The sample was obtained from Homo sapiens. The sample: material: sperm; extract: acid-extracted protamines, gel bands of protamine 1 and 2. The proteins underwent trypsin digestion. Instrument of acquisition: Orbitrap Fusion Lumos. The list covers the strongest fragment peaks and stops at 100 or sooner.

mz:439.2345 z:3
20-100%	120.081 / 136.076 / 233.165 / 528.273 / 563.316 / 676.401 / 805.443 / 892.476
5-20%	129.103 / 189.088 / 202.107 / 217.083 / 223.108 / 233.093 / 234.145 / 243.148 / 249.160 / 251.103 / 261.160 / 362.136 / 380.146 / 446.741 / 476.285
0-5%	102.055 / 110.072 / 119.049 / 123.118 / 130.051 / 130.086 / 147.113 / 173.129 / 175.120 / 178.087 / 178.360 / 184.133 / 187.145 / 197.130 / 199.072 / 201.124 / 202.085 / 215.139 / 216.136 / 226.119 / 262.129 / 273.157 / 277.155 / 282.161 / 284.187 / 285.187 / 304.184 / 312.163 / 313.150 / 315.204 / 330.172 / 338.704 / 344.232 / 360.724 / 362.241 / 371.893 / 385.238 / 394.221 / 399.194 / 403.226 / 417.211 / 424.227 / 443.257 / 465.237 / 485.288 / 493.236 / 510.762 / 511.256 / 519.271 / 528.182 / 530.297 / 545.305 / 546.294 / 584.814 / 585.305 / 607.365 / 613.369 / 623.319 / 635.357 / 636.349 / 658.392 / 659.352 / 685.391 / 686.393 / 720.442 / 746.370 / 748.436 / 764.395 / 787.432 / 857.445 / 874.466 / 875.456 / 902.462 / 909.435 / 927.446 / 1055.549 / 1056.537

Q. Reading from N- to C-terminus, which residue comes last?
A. The residue is lysine (K).

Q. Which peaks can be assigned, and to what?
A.
mz,ion
147.113,y(1) +K
234.145,y(2) +S
362.241,y(3) +K
476.285,y(4) +N
563.316,y(5) +S
282.161,y(5)^2
676.401,y(6) +L
338.704,y(6)^2
805.443,y(7) +E
403.226,y(7)^2
892.476,y(8) +S
446.741,y(8)^2
1055.549,y(9) +Y
528.273,y(9)^2
584.814,y(10)^2 +L
261.160,b(2) +FL
424.227,b(3) +Y
511.256,b(4) +S
129.103,y(1)-H2O
130.086,y(1)-NH3
216.136,y(2)-H2O
344.232,y(3)-H2O
545.305,y(5)-H2O
546.294,y(5)-NH3
273.157,y(5)-H2O^2
658.392,y(6)-H2O
787.432,y(7)-H2O
394.221,y(7)-H2O^2
874.466,y(8)-H2O
875.456,y(8)-NH3
519.271,y(9)-H2O^2
243.148,b(2)-H2O
233.165,a(2)
173.129,internal LS-CO
189.088,internal SE-CO
199.072,internal SE-H2O
201.124,internal LS
202.085,internal SN
217.083,internal SE
223.108,internal YS-CO
233.093,internal YS-H2O
249.160,internal LY-CO
251.103,internal YS
277.155,internal LY
362.136,internal YSE-H2O
380.146,internal YSE
417.211,internal SNKS
102.055,imm. E
120.081,imm. F
136.076,imm. Y

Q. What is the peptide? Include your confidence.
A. FLYSELSNKSK
Confidence in the match: almost certain, 99%
Alternative assignments: none in contention

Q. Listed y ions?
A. y1, y2, y3, y4, y5, y6, y7, y8, y9 and y10.

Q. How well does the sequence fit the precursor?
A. The computed m/z is 439.2346; the error is therefore -0.2 ppm.

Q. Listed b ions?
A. b2, b3 and b4.